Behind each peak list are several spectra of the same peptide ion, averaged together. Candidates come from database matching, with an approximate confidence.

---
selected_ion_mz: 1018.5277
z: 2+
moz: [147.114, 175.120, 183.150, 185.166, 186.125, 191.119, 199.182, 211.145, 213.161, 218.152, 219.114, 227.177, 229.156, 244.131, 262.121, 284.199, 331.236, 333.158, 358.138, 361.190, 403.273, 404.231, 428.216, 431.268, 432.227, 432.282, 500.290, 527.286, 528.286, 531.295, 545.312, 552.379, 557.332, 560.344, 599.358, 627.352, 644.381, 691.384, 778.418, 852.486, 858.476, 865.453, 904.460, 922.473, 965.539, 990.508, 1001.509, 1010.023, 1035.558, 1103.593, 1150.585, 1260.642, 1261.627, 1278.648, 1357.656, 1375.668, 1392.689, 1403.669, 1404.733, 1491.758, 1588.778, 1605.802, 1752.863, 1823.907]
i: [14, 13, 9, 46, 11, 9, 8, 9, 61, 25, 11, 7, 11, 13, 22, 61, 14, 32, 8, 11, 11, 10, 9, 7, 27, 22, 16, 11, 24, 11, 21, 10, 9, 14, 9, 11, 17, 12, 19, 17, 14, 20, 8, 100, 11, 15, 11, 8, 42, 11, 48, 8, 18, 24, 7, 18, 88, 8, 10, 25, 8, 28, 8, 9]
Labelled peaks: 147.114 (y1 +K), 218.152 (y2 +A), 331.236 (y3 +L), 432.282 (y4 +T), 560.344 (y5 +Q), 691.384 (y6 +M), 778.418 (y7 +S), 865.453 (y8 +S), 922.473 (y9 +G), 1035.558 (y10 +I), 1150.585 (y11 +D), 1278.648 (y12 +Q), 1392.689 (y13 +N), 1491.758 (y14 +V), 1605.802 (y15 +N), 1752.863 (y16 +F), 1823.907 (y17 +A), 213.161 (b2 +VI), 284.199 (b3 +A), 431.268 (b4 +F), 545.312 (b5 +N), 644.381 (b6 +V), 1001.509 (b9 +NQD), 904.460 (y9-18), 1260.642 (y12-18), 1261.627 (y12-17), 1375.668 (y13-17), 1588.778 (y15-17), 528.286 (b5-17), 627.352 (b6-17), 185.166 (a2), 403.273 (a4), 1010.023 (precursor-17^2+), 191.119 (AF-28 internal), 219.114 (AF internal), 262.121 (FN internal), 333.158 (AFN internal), 358.138 (NQD internal), 361.190 (FNV internal), 432.227 (AFNV internal)
Peptide: VIAFNVNQDIGSSMQTLAK
Conf.: secure
Mods: none
Chemical formula: C88H146N24O29S
Theoretical neutral mass: 2035.0408 Da
Explained intensity: 79%
Cleavages seen: 17 of 18

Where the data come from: Source species: Escherichia coli. Fragmentation was carried out by HCD.